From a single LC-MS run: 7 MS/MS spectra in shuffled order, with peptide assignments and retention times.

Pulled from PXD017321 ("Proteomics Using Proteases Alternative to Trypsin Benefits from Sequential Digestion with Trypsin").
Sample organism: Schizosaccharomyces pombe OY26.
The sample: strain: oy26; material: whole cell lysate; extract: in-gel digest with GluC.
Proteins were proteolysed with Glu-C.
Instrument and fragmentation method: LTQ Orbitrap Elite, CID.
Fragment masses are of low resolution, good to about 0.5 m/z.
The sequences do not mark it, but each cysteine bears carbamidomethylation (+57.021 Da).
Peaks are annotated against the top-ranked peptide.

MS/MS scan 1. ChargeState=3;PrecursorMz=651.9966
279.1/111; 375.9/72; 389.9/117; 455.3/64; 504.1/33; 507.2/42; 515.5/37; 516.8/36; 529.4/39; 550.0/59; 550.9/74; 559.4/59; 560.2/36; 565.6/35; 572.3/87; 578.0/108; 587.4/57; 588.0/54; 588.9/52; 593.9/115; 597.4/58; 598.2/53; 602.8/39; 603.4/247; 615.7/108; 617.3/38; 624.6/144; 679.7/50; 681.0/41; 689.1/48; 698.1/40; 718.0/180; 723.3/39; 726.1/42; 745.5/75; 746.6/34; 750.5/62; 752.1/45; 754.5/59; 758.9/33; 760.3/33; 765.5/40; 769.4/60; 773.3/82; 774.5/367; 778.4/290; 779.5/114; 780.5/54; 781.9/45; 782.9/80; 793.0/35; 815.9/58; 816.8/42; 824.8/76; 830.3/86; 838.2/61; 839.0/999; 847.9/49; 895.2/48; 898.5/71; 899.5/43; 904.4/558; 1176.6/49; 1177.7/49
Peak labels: y2 +ME 279.1, y9 1176.6, y12++ +RAV 752.1, y13++ +K 815.9, b6 778.4, b6++ 389.9, b10++ 624.6, b14++ 904.4, b13-NH3++ 830.3, b6 13C 779.5
Candidate peptides: {"YCKRAVPMKIWIEME": "98%"}
Eluted at 78.6 min

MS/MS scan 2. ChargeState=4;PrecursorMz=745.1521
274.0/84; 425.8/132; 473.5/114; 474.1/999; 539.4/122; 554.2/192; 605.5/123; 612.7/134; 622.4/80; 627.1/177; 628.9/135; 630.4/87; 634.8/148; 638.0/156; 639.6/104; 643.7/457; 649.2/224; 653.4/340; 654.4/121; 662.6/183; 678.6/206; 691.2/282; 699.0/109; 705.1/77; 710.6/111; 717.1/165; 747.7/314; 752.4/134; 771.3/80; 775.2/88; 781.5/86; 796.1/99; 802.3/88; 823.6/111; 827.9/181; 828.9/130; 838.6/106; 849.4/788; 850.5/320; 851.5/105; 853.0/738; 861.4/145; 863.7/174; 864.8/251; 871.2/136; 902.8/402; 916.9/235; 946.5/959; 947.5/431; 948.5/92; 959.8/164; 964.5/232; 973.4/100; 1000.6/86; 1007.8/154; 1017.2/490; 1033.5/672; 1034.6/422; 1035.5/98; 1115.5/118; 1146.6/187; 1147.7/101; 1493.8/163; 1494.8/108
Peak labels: y4 554.2, y5 +V 653.4, y6 +V 752.4, y7 +P 849.4, y8 +P 946.5, y9 +S 1033.5, y10 +I 1146.6, y11++ +K 638.0, y15++ 827.9, y16++ +A 863.7, b2 +IC 274.0, b5 +LKD 630.4, b8 +LQE 1000.6, b9 +D 1115.5, b10++ +H 627.1, b13 +AGI 1493.8, b13++ 747.7, b14++ +P 796.1, b16++ +LK 916.9, b17++ +I 973.4, b17+++ 649.2, b19+++ +SP 710.6, b17-NH3++ or b17-H2O++ 964.5, y5 13C 654.4, y7 13C 850.5, y8 13C 947.5, y9 13C 1034.6, y10 13C 1147.7, b13 13C 1494.8
Candidate peptides: {"ICLKDLQEDHAGIPLKISPPVVSYRE": "99%"}
Eluted at 92.4 min

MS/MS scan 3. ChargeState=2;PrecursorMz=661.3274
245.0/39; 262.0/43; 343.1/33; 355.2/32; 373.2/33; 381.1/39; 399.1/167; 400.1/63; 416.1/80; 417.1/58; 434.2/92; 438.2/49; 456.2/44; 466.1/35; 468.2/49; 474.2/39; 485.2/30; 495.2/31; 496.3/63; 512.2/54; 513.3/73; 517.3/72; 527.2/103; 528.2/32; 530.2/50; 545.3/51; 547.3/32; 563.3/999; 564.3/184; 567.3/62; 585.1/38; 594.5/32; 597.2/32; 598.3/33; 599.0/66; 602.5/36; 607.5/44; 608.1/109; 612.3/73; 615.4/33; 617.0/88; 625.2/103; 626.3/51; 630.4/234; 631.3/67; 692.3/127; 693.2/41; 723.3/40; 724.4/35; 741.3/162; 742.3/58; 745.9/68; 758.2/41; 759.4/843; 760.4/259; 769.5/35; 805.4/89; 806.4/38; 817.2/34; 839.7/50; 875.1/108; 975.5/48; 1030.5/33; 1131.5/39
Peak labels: y5 466.1, y6 +P 563.3, y7 +E 692.3, y8 +L 805.4, b5 517.3, b6 +L 630.4, b7 +E 759.4, b10 +PSS 1030.5, b12++ +TT 617.0, y6-H2O 545.3, b6-H2O 612.3, b7-H2O 741.3, y6 13C 564.3, b6 13C 631.3, y7 13C 693.2, b7 13C 760.4, y8 13C 806.4
Candidate peptides: {"SKDSVLEPSSTTA": "99%"}
Eluted at 54.2 min

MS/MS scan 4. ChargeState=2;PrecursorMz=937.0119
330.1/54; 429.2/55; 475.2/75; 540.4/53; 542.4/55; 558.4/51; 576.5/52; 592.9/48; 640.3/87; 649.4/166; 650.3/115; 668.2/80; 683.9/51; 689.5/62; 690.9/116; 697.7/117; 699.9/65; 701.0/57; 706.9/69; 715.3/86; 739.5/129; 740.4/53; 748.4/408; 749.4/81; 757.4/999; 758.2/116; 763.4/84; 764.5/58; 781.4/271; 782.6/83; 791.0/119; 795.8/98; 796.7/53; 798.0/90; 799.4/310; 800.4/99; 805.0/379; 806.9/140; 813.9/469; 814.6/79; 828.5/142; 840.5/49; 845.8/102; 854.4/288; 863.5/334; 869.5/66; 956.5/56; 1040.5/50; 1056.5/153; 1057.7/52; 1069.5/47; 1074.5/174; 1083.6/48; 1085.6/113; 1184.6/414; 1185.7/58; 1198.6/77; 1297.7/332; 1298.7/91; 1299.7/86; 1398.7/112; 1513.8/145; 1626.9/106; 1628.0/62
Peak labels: y4 475.2, y6 +LT 689.5, y9 +KEQ 1074.5, b4 429.2, b7 +EQL 799.4, b9 +KE 1056.5, b10 +Q 1184.6, b10++ 592.9, b11 +L 1297.7, b12 +T 1398.7, b12++ 699.9, b13 +D 1513.8, b13++ 757.4, b14 +I 1626.9, b14++ 813.9, b15++ +V 863.5, b5-H2O 540.4, b6-H2O 668.2, b7-H2O 781.4, b13-H2O++ 748.4, b14-H2O++ 805.0, b11++ or y11-H2O++ 649.4, b7-H2O 13C 782.6, b9 13C 1057.7, b10 13C 1185.7, b11 13C 1298.7, b14 13C 1628.0
Candidate peptides: {"TLTIEQLKEQLTDIVE": "99%"}
Eluted at 121.5 min

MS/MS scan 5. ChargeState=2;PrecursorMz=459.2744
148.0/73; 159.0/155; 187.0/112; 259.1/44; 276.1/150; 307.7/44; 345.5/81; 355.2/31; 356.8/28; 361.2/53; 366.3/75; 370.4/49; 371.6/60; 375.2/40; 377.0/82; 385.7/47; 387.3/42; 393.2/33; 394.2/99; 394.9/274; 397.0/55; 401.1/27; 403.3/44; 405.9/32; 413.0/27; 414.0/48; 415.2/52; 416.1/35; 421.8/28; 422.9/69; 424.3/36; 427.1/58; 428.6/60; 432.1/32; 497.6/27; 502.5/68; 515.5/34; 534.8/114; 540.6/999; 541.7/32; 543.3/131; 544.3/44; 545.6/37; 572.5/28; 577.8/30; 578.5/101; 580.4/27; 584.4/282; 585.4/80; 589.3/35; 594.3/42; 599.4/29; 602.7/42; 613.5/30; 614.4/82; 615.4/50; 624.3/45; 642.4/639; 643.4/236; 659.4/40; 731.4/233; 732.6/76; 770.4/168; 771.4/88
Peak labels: y1 +E 148.0, y2 +K 276.1, y3 +V 375.2, y6 +TRV 731.4, b2 +SV 187.0, b5 +TRV 543.3, b6 +V 642.4, b7 +K 770.4, y2-NH3 259.1, b4-NH3 427.1, b6-H2O 624.3, a2 159.0, b5 13C 544.3, b6 13C 643.4, b7 13C 771.4
Candidate peptides: {"SVTRVVKE": "95%"}
Eluted at 33.0 min

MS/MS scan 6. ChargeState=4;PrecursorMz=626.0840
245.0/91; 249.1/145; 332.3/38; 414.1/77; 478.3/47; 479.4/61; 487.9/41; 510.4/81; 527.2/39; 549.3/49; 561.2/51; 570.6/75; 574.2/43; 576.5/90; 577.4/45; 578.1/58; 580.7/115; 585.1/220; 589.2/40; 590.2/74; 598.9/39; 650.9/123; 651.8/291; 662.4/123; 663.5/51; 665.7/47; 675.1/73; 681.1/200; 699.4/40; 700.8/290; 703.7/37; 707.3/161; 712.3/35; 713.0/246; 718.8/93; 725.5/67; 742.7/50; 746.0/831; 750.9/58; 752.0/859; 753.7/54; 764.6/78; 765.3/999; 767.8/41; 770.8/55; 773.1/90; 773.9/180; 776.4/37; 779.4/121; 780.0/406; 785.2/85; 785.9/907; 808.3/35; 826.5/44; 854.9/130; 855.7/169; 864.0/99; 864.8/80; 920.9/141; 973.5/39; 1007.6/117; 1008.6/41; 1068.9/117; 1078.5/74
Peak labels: y2 +TE 249.1, y5 +SNV 549.3, y6 +L 662.4, b12++ 650.9, b13++ +V 700.8, b14++ +E 765.3, b14+++ 510.4, b16++ +PT 864.0, b16+++ 576.5, b17++ +I 920.9, b18+++ +L 651.8, b19+++ +S 681.1, b20+++ +N 718.8, b21+++ +V 752.0, b22+++ +T 785.9, b16-H2O++ 854.9, y6 13C 663.5
Candidate peptides: {"IGGKRHGNLGYFVEPTILSNVTE": "99%"}
Eluted at 88.4 min

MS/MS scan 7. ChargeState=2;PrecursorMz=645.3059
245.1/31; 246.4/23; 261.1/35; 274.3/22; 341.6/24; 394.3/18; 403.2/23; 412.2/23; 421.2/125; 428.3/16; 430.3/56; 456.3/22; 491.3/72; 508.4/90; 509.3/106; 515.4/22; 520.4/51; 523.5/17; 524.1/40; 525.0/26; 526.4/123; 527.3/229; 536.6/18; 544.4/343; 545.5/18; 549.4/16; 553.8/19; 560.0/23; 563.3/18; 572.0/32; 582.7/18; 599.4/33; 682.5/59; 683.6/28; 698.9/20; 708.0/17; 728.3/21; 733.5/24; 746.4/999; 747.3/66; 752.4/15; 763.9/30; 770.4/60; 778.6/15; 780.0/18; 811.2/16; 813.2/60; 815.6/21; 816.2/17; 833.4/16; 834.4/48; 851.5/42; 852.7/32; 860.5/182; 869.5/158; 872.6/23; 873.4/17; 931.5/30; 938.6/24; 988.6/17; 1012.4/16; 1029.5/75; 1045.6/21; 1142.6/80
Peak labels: y2 +LE 261.1, y3 +C 421.2, y4 +V 520.4, y6 +PE 746.4, y7 +N 860.5, y8 +A 931.5, b5 430.3, b6 +N 544.4, b8 +PE 770.4, b9 +V 869.5, b10 +C 1029.5, b11 +L 1142.6, y3-H2O 403.2, y6-H2O 728.3, b5-H2O 412.2, b6-H2O 526.4, b6-NH3 527.3, b8-H2O 752.4, b9-H2O 851.5, b6 13C 545.5, y6 13C 747.3
Candidate peptides: {"VSTAANPEVCLE": "99%"}
Eluted at 78.2 min